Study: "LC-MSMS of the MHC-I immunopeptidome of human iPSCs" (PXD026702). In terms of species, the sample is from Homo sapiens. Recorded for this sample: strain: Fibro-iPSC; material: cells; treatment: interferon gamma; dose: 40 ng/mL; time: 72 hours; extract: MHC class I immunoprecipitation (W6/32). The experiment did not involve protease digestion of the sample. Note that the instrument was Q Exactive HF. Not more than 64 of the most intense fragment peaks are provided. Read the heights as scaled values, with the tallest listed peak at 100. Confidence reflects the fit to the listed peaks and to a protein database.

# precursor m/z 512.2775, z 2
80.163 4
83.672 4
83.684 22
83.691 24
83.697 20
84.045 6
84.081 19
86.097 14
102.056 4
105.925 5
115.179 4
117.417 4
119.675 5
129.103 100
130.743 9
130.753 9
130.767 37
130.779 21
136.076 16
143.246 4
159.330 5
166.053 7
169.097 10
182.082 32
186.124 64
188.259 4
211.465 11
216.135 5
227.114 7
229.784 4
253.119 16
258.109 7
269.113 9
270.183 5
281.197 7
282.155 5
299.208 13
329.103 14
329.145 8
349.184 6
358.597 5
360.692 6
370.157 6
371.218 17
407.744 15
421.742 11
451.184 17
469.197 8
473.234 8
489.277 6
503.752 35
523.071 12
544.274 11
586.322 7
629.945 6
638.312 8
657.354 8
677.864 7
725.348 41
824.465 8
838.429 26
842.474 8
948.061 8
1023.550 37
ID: GKISKQEAY [99%]
Chemical formula: C45H74N12O15 | Precursor mass error: +0.8 ppm | Matched intensity: 40% | Bond coverage: 5 of 8 | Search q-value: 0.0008 | Protein's organism: Homo sapiens | Residues the ladder does not order: G1-K2, K5-E7
Fragment ions: {"immonium E-H2O": 84.045, "immonium K-NH3": 84.081, "immonium L/I": 86.097, "immonium E": 102.056, "immonium Y": 136.076, "b(2)-NH3": 169.097, "y(1)": 182.082, "b(2)": 186.124, "y(2)": 253.119, "b(3)-H2O": 281.197, "b(3)": 299.208, "internal QEA": 329.145, "b(8) 2+": 421.742, "internal SKQE": 473.234, "y(5)": 638.312, "y(6)": 725.348, "b(8)-H2O": 824.465, "y(7)": 838.429, "b(8)": 842.474, "precursor": 1023.550}